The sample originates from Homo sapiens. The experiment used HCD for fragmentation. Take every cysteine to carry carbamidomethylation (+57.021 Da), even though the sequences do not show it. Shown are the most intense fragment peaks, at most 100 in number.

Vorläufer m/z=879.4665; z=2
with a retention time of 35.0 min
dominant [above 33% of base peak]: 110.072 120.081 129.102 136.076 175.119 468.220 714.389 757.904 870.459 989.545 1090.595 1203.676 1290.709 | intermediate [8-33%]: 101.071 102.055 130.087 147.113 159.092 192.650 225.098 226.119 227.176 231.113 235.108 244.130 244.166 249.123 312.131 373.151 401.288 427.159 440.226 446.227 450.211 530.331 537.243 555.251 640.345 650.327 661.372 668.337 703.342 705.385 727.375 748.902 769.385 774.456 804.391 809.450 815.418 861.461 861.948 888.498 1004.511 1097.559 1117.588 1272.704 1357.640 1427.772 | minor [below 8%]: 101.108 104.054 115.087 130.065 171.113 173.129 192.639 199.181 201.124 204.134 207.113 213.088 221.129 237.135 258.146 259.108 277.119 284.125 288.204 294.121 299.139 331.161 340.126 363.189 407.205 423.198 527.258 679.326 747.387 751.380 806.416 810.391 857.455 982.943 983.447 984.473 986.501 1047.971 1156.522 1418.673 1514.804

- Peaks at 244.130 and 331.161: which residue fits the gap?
  The residue mass of serine (S) is 87.032, which matches the gap of 87.031.

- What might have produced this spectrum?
  KDSHSLTTNIMEILR, confident

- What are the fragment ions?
  101.11 [a1]; 102.06 [imm. E]; 104.05 [imm. M]; 110.07 [imm. H]; 173.13 [int(SL-28)]; 175.12 [y1]; 199.18 [int(IL-28)]; 201.12 [int(SL)]; 225.10 [int(SH)]; 226.12 [b2-18]; 227.18 [int(IL)]; 244.13 [b2]; 288.20 [y2]; 294.12 [int(SHS-18)]; 312.13 [int(SHS)]; 331.16 [b3]; 340.13 [int(DSH)]; 401.29 [y3]; 427.16 [int(DSHS)]; 440.23 [a4]; 450.21 [b4-18]; 468.22 [b4]; 527.26 [a5]; 530.33 [y4]; 537.24 [b5-18]; 555.25 [b5]; 640.35 [a6]; 650.33 [b6-18]; 661.37 [y5]; 668.34 [b6]; 679.33 [b12^2]; 705.39 [y12-18^2]; 714.39 [y12^2]; 748.90 [y13-18^2]; 751.38 [b7-18]; 757.90 [y13^2]; 769.39 [b7]; 774.46 [y6]; 806.42 [y14-18^2]; 815.42 [y14^2]; 870.46 [p-18^2]; 888.50 [y7]; 984.47 [b9]; 989.55 [y8]; 1090.60 [y9]; 1097.56 [b10]; 1203.68 [y10]; 1272.70 [y11-18]; 1290.71 [y11]; 1357.64 [b12]; 1427.77 [y12]; 1514.80 [y13]

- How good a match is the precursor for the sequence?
  The error is +2.4 ppm relative to the theoretical m/z of 879.4644.

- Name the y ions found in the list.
  y1, y2, y3, y4, y5, y6, y7, y8, y9, y10, y11, y12, y13 and y14.

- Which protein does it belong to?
  Fibrinogen alpha chain (FGA, P02671), residues 100 to 114.

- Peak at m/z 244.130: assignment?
  mz=244.130; ion=b2; description=the first 2 residues (KD), charge 1+